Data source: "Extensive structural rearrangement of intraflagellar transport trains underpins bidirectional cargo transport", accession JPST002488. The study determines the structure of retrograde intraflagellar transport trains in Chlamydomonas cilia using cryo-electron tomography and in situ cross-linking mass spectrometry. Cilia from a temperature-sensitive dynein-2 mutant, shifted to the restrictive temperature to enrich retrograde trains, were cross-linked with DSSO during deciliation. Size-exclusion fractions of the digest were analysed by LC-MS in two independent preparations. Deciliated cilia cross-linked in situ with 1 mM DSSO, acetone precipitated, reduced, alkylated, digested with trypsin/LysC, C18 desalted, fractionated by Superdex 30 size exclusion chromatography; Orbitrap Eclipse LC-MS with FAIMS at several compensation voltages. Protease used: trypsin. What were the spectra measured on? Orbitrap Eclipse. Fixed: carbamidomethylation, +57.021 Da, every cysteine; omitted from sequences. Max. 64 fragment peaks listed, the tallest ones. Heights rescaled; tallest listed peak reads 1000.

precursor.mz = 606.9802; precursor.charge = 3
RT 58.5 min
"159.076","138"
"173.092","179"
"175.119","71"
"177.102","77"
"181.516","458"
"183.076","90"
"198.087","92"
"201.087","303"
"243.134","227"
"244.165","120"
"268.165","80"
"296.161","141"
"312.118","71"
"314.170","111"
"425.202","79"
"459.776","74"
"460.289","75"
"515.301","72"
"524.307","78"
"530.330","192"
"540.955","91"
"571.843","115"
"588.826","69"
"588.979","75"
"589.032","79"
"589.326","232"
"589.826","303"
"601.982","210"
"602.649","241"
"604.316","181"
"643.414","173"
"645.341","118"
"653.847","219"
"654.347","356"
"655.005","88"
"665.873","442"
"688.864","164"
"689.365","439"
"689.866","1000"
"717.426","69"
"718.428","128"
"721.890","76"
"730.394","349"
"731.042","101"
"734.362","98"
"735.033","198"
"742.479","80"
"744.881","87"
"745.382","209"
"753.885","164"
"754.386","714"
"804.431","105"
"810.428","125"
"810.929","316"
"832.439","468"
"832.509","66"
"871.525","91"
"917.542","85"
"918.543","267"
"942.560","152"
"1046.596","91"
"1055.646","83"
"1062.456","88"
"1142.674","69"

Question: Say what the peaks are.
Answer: 175.119 (y1), 460.289 (y4), 589.326 (y5), 717.426 (y6), 917.542 (y8), 588.826 (y10^2), 688.864 (y12^2), 201.087 (b2), 314.170 (b3), 183.076 (b2-H2O), 296.161 (b3-H2O), 425.202 (b4-H2O), 173.092 (a2)

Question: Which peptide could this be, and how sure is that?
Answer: EALEAEMQSLKETLAR
Confidence: 99%
Competing matches: none in contention

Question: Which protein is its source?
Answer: Cilia- and flagella-associated protein 157 (CFAP157, A8JID5), residues 713 to 728 (shared; other genes: 1).

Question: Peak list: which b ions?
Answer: b2 and b3.

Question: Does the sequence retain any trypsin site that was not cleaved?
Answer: The peptide has 1, after K11.

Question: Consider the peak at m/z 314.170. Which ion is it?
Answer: That's b3 at m/z 314.170, in other words the first 3 residues (EAL), charge 1+.